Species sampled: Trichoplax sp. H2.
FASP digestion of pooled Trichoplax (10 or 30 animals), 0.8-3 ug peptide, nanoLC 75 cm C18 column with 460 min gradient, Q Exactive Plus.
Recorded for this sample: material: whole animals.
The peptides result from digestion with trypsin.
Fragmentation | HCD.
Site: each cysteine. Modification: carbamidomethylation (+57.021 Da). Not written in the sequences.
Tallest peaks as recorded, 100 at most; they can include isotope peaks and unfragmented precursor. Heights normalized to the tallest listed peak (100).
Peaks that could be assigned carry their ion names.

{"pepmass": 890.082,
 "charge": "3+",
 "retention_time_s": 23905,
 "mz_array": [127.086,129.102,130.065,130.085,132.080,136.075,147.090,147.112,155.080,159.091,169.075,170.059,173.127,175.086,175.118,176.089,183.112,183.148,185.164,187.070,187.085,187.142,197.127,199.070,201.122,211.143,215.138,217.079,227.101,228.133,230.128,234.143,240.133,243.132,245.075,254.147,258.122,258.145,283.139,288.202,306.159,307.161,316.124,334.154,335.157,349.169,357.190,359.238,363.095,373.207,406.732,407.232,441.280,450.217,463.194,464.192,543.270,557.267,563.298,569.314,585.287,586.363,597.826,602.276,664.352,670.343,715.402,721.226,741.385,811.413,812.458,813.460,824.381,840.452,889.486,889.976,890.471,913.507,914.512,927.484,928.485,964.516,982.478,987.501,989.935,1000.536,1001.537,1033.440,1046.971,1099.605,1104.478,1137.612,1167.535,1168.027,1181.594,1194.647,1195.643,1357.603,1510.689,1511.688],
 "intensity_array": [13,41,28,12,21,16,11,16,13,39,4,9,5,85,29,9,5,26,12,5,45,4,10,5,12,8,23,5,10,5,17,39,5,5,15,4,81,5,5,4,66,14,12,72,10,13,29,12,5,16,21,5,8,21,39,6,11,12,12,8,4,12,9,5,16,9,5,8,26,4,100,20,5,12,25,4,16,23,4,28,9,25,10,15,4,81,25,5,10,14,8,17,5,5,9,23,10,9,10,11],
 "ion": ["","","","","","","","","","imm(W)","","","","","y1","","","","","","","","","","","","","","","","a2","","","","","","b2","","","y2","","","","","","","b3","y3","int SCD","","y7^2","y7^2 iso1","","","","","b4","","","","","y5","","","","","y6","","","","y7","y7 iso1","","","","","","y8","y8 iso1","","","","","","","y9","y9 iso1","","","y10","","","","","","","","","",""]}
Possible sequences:
  AWVWTTSCDFADEVSTPENLAIR, 99%
Modified residues: only the fixed ones | Intensity explained: 31% | Bonds covered: 12 of 22 | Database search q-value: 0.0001 | Source protein: RanBD1 domain-containing protein (TRIADDRAFT_6846, B3RJL7) | Order not fixed by the main ion series: A1-W2, T5-E13, N19-L20